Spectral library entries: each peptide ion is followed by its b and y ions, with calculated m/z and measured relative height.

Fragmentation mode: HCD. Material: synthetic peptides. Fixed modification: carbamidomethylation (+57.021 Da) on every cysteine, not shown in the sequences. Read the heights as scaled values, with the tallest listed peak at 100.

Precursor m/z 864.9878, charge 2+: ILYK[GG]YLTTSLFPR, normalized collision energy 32
1097.599 → 100 "y9"
934.536 → 60 "y8"
821.452 → 53 "y7"
1339.737 → 23 "y10"
272.172 → 21 "y2"
227.175 → 20 "b2"
720.404 → 18 "y6"
1502.800 → 15 "y11"
751.904 → 14 "y11^2"
619.356 → 13 "y5"
419.240 → 11 "y3"
670.372 → 9 "y10^2"
632.377 → 7 "b4"
795.440 → 7 "b5"
908.524 → 5 "b6"
532.324 → 4 "y4"
808.446 → 4 "y12^2"
175.119 → 3 "y1"
390.239 → 3 "b3"
1009.572 → 1 "b7"

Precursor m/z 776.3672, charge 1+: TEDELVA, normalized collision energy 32
475.167 → 100 "b4"
346.124 → 96 "b3"
231.098 → 47 "b2"
588.251 → 27 "b5"

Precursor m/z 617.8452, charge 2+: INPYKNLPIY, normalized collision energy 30
504.282 → 100 "y8^2"
1007.556 → 82 "y8"
228.134 → 73 "b2"
616.345 → 69 "b5"
182.081 → 38 "y1"
392.218 → 30 "y3"
843.472 → 17 "b7"
470.766 → 15 "b8^2"
747.440 → 11 "y6"
730.388 → 9 "b6"
910.503 → 9 "y7"
561.303 → 7 "y9^2"
1053.609 → 6 "b9"
295.165 → 5 "y2"
505.302 → 4 "y4"
940.525 → 4 "b8"
325.187 → 3 "b3"
488.250 → 2 "b4"
1121.599 → 2 "y9"